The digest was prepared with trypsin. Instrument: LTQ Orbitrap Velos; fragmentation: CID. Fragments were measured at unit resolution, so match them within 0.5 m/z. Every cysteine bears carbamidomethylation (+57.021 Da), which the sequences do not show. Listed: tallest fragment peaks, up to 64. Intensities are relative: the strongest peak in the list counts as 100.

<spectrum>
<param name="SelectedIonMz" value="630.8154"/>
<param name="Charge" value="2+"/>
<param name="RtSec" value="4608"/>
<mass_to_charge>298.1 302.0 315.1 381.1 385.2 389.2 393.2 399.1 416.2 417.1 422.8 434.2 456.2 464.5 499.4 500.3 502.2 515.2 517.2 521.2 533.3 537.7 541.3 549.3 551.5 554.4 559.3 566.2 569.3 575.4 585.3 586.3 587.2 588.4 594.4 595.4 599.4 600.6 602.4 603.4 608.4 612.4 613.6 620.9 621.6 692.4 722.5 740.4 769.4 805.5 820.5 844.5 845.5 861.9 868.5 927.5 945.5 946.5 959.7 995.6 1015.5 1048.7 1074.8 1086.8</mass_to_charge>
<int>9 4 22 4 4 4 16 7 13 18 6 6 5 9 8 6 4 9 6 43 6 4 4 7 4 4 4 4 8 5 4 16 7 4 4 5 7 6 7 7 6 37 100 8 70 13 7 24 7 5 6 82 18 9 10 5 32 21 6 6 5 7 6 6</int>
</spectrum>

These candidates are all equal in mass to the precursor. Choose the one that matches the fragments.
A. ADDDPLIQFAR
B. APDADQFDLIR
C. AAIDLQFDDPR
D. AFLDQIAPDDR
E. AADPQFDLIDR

Select A (ADDDPLIQFAR).

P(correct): 99%
Matched peaks: 302.0 (b3), 389.2 (a4), 393.2 (y3), 399.1 (b4-H2O), 417.1 (b4), 422.8 (y7++), 521.2 (y4), 586.3 (y10-H2O++), 595.4 (y10++), 621.6 (prec-H2O++), 740.4 (b7), 844.5 (y7), 845.5 (y7 M+1), 868.5 (b8), 1015.5 (b9)